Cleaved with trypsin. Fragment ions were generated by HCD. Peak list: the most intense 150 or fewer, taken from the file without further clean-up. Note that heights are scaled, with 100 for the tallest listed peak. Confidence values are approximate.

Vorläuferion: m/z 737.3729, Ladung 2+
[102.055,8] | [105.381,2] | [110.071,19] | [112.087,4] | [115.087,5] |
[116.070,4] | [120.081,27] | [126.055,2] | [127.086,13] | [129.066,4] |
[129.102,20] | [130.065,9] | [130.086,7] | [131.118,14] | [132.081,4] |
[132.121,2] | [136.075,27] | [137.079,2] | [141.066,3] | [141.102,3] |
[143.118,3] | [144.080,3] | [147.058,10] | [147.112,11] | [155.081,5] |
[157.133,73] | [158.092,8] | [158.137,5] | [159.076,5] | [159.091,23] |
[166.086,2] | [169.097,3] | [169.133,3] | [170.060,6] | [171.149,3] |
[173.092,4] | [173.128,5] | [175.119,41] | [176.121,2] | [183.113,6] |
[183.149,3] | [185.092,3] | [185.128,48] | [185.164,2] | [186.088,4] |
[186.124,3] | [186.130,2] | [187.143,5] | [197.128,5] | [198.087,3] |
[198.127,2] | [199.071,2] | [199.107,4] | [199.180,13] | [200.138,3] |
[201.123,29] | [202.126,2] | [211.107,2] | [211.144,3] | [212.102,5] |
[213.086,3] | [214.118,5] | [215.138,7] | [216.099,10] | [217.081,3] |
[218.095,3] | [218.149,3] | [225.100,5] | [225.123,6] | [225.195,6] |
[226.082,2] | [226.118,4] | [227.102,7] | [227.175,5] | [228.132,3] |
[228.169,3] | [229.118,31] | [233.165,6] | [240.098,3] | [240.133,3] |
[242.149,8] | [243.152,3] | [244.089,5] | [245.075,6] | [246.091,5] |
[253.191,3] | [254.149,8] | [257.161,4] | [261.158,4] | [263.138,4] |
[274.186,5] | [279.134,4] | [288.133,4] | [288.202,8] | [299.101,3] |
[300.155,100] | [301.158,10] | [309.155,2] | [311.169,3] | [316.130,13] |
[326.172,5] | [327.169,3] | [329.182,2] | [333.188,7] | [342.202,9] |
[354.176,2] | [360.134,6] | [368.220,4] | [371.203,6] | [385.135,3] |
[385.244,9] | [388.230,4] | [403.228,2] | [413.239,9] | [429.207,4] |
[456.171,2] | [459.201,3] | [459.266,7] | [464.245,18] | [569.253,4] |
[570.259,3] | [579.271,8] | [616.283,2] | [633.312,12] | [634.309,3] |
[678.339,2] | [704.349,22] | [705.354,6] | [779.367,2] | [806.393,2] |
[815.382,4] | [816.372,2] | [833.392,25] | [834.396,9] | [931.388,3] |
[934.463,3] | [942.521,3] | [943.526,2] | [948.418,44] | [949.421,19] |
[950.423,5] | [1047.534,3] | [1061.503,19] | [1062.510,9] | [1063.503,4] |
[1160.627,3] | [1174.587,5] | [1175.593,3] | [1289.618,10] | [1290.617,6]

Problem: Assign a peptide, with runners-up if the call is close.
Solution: AIDLIDEAC[Propionamide]ANVR [probable, 90%]

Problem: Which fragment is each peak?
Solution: y1 = 175.119, y2 = 274.186, y3 = 388.230, y4 = 459.266, y5 = 633.312, y6 = 704.349, y7 = 833.392, y8 = 948.418, y9 = 1061.503, y10 = 1174.587, y11 = 1289.618, b2 = 185.128, b3 = 300.155, b4 = 413.239, y1-NH3 = 158.092, y2-NH3 = 257.161, y3-NH3 = 371.203, y5-NH3 = 616.283, y7-H2O = 815.382, y7-NH3 = 816.372, y8-NH3 = 931.388, a2 = 157.133, a4 = 385.244, internal AN = 186.088, internal NV-CO = 186.124, internal LI-CO = 199.180, internal ID-CO = 201.123, internal NV = 214.118, internal DE-CO = 217.081, internal AC[Propionamide]-CO = 218.095, internal LI = 227.175, internal ID = 229.118, internal DE = 245.075, internal AC[Propionamide] = 246.091, internal IDL = 342.202, internal C[Propionamide]AN = 360.134, internal C[Propionamide]ANV = 459.201, E immonium = 102.055, R-NH3 immonium = 112.087, a2 isotope = 158.137, y1 isotope = 176.121, internal ID-CO isotope = 202.126, b3 isotope = 301.158, y6 isotope = 705.354, y7 isotope = 834.396, y8 isotope = 949.421, y8 2nd isotope = 950.423, y9 isotope = 1062.510, y10 isotope = 1175.593, y11 isotope = 1290.617